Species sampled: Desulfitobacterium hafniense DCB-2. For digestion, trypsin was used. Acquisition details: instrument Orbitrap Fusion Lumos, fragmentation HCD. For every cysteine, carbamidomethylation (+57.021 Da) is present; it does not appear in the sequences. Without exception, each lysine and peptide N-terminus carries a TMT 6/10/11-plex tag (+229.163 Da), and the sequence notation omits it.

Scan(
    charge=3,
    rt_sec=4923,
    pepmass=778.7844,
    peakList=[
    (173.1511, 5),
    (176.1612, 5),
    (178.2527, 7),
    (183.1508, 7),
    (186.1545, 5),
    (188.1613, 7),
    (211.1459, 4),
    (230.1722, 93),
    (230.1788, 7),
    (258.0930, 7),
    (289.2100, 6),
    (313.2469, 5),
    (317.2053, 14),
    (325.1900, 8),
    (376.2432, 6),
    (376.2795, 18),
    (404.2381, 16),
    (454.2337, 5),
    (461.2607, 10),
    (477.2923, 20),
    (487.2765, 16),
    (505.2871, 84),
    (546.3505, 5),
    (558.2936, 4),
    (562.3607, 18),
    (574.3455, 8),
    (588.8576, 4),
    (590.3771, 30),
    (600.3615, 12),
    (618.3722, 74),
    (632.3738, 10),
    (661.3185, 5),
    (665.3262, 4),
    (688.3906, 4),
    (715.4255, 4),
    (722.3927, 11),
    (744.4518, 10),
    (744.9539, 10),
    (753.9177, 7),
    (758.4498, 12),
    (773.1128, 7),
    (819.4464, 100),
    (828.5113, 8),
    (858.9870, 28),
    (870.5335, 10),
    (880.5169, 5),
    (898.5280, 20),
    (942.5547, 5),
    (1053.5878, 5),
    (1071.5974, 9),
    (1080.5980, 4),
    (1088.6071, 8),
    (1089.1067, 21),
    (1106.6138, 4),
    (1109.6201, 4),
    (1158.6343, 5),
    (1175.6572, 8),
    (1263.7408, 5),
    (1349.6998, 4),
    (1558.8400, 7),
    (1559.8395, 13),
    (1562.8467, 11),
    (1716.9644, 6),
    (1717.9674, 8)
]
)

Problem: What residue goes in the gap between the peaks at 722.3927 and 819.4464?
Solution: The peaks are 97.0537 apart, matching proline (P) with residue mass 97.0528.

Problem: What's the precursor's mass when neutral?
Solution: In daltons, 2333.331, from (m/z − 1.00728) × 3.

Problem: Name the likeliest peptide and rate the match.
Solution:
  SSTIPINESKPCWK (99%)

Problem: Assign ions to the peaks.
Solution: int IP-CO 183.1508, int IP 211.1459, intact tag 230.1722, int PC 258.0930, a1 289.2100, b1 317.2053, int PIN 325.1900, a2 376.2432, y1 376.2795, b2 404.2381, int PINE 454.2337, a3 477.2923, b3-H2O 487.2765, b3 505.2871, y2 562.3607, int ESK 574.3455, y5^2 588.8576, a4 590.3771, b4-H2O 600.3615, b4 618.3722, y6^2 632.3738, int NESK 688.3906, b5 715.4255, y3 722.3927, y8^2 753.9177, b10^2 758.4498, p-NH3^3 773.1128, y4 819.4464, b6 828.5113, y10^2 858.9870, int PINESK 898.5280, b7 942.5547, b8-H2O 1053.5878, b8 1071.5974, b9 1158.6343, y6 1263.7408, y10 1716.9644, y10 isotope 1717.9674

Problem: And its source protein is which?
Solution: Transcriptional regulator, MerR family (Dhaf_4233, B8FUH0), residues 92 to 105.